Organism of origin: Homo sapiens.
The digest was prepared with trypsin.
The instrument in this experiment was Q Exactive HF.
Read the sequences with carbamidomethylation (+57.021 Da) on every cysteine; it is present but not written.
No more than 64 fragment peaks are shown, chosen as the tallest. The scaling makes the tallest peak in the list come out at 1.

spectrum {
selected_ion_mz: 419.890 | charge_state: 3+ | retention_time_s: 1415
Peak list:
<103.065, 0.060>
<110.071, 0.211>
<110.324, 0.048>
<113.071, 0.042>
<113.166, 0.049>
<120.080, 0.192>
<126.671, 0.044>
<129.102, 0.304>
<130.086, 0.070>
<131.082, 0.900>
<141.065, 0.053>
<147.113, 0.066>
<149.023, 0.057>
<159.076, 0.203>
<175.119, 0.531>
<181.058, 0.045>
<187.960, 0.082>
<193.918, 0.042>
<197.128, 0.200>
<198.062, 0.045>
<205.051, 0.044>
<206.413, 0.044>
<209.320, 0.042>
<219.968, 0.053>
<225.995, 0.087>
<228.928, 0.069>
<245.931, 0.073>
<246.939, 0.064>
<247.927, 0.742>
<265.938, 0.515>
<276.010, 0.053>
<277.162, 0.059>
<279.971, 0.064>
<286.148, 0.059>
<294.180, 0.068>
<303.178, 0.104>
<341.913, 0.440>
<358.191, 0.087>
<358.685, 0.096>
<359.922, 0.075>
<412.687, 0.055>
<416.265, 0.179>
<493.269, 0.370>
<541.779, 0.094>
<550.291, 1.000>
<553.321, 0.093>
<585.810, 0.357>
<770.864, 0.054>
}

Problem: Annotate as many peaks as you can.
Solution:
- 175.119: y1 +R
- 303.178: y2 +Q
- 416.265: y3 +I
- 553.321: y4 +H
- 277.162: y4²⁺
- 493.269: y7²⁺ +FRE
- 550.291: y8²⁺ +N
- 585.810: y9²⁺ +A
- 159.076: b2 +SA
- 286.148: y2-NH3
- 541.779: y8-NH3²⁺
- 141.065: b2-H2O
- 131.082: a2
- 110.071: H immonium
- 120.080: F immonium

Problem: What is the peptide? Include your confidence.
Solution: SANFREHIQR
ID confidence: highly likely

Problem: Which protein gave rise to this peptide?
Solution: E3 ubiquitin-protein ligase RNF114 (RNF114, Q9Y508), residues 188 to 197.

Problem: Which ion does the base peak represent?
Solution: At m/z 550.291: y8²⁺, corresponding to the last 8 residues (NFREHIQR), charge 2+.

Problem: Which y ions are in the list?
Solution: y1, y2, y3, y4, y7, y8 and y9.